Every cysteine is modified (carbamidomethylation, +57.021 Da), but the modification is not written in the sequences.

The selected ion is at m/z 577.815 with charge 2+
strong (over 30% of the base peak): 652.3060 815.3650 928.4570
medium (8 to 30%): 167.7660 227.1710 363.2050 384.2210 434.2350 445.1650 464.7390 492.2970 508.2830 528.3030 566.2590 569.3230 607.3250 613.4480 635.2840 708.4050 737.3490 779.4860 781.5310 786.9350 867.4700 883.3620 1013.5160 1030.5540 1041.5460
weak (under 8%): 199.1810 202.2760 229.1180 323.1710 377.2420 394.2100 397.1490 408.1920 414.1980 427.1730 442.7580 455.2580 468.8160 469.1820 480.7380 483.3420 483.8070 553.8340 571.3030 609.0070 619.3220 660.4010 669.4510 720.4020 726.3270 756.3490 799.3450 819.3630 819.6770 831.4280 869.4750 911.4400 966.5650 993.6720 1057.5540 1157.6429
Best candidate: LLIYW[+31.9898]ASTR (prob. 90%)
Modifications: dioxidation on W5
Formula: C54H83N13O15
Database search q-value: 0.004
Source protein: Immunoglobulin kappa variable 4-1 (IGKV4-1, P06312)
Species: Homo sapiens
Measured neutral mass: 1153.615 Da
Order not fixed by the main ion series: S7-R9
Assigned peaks:
199.1810	a2
227.1710	b2
363.2050	y3
408.1920	y6++
434.2350	y4
464.7390	y7++
635.2840	y5-NH3
652.3060	y5
815.3650	y6
911.4400	y7-NH3
928.4570	y7
1041.5460	y8

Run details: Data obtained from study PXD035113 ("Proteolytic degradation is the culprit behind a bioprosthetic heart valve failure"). Organism: Homo sapiens. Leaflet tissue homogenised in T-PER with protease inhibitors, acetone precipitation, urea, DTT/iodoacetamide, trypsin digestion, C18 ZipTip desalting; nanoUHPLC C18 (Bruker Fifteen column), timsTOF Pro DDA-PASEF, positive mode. Cleavage enzyme: trypsin.